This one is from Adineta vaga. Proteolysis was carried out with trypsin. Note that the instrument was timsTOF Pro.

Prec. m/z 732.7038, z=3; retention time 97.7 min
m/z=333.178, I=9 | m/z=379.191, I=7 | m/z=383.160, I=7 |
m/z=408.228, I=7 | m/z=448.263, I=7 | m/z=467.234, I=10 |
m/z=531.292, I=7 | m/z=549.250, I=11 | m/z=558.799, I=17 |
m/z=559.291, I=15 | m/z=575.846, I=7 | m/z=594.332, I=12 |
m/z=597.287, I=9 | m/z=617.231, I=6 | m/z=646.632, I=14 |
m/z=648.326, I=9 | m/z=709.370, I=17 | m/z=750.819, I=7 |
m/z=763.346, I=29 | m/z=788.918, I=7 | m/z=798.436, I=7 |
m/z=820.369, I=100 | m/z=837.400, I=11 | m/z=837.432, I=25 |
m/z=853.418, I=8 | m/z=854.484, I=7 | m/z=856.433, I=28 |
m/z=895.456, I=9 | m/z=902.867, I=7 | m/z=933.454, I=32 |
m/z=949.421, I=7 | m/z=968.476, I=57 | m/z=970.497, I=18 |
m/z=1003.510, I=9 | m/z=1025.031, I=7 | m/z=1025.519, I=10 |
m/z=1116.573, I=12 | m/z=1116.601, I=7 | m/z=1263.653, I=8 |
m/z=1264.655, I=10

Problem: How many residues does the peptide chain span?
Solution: Residue count: 19.

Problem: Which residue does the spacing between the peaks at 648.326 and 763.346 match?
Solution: The spacing comes out at 115.020. That corresponds to aspartate (D), residue mass 115.027.

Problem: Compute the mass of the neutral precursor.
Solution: The m/z less the proton mass (1.00728), all multiplied by 3, is 2195.090 Da.

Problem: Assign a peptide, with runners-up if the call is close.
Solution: {"FLFDPHVIFFLGDVTDEGK": "99%"}

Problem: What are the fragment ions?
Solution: 333.178 (y3), 379.191 (b6 2+), 408.228 (b3), 467.234 (y9 2+), 549.250 (y5), 558.799 (b9 2+), 648.326 (y6), 763.346 (y7), 788.918 (y14 2+), 820.369 (y8), 837.432 (y15 2+), 856.433 (b7), 933.454 (y9), 968.476 (y17 2+), 1025.031 (y18 2+), 1025.519 (b18 2+), 1116.601 (b9), 1263.653 (b10), 1264.655 (b10 M+1)

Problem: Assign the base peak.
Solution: That's y8 at m/z 820.369, in other words the last 8 residues (GDVTDEGK), charge 1+.

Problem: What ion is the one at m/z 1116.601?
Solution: m/z 1116.601 corresponds to b9, i.e. the first 9 residues (FLFDPHVIF), charge 1+.